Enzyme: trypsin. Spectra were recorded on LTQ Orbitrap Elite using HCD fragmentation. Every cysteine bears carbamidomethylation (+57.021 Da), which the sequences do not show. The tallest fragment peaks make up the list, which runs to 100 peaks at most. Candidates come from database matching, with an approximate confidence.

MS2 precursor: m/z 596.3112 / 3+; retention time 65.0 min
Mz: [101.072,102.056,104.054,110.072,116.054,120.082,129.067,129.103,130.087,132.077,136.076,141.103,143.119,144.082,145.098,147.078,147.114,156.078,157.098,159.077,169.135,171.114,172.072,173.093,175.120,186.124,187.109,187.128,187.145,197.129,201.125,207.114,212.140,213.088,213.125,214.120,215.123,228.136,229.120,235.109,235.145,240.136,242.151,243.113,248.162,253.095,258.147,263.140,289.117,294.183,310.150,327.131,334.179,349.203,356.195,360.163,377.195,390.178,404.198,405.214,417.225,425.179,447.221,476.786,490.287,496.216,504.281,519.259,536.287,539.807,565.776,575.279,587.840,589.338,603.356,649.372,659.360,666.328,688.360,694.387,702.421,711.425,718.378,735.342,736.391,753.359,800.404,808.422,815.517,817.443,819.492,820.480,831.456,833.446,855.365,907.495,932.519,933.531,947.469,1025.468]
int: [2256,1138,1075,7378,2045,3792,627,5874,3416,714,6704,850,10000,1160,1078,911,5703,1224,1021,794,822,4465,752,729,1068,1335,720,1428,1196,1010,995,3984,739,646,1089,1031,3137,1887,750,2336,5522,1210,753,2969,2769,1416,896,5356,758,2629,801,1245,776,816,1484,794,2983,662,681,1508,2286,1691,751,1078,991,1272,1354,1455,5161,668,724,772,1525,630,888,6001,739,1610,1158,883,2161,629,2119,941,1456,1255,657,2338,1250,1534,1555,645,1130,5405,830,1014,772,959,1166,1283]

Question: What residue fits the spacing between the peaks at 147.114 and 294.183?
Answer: The gap comes to 147.069. The residue that fits is phenylalanine (F), residue mass 147.068.

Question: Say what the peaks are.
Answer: y1 (147.114) | y2 (294.183) | y4 (536.287) | y5 (649.372) | y8 (933.531) | b2 (171.114) | b3 (242.151) | b7 (666.328) | b8 (753.359) | b11 (1025.468) | y1-H2O (129.103) | y1-NH3 (130.087) | y3-NH3 (405.214) | y4-NH3 (519.259) | y15-NH3++ (800.404) | b8-H2O (735.342) | a2 (143.119) | INQ internal (356.195) | NQF internal (390.178) | ATHD internal (425.179) | immonium Q (101.072) | immonium H (110.072) | immonium F (120.082)

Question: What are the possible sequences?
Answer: AVATHDASTNGLINQFK [confident, 99%]

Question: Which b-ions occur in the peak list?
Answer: b2, b3, b7, b8 and b11.

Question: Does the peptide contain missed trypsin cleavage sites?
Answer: No, none.

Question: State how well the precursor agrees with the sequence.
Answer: +6.0 ppm, based on a calculated m/z of 596.3076.